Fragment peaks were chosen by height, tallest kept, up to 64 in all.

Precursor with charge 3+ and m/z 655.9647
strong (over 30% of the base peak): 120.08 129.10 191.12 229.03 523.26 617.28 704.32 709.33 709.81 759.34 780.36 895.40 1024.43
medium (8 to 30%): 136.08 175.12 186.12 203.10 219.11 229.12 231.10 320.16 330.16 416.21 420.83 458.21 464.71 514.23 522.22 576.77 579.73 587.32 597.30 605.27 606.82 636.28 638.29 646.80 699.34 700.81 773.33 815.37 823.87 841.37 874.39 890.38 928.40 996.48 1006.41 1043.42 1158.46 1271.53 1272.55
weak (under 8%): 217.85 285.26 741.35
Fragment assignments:
  175.12 y1
  617.28 y5
  704.32 y6
  841.37 y7
  928.40 y8
  464.71 y8^2
  1043.42 y9
  522.22 y9^2
  1158.46 y10
  579.73 y10^2
  1271.53 y11
  636.28 y11^2
  709.81 y12^2
  823.87 y14^2
  874.39 y15^2
  219.11 b2
  320.16 b3
  700.81 y12-H2O^2
  191.12 a2
  203.10 internal-TE-CO
  229.12 internal-EV
  231.10 internal-TE
  330.16 internal-TEV
  120.08 immonium F
ID: AFTEVFLDDSHSPANC(cam)R [99%]
PTMs: carbamidomethylation on C16; Molecular formula: C84H124N24O29S; Calculated mass: 1964.8687 Da; Precursor mass error: +1.8 ppm; Matched intensity: 50%; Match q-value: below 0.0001; From protein: Autophagy-related protein 2 homolog B (ATG2B, Q96BY7); Precursor neutral mass: 1964.872 Da; Order taken from the database: A1-F2, E4-V5, P13-C16

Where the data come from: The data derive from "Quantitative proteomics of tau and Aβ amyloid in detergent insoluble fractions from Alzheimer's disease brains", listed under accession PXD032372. Derived from Homo sapiens. Conditions of this sample: material: frontal cortex; clinical group: Alzheimer's disease. The proteins were cleaved with trypsin. Spectra from Orbitrap Eclipse, fragmentation method HCD.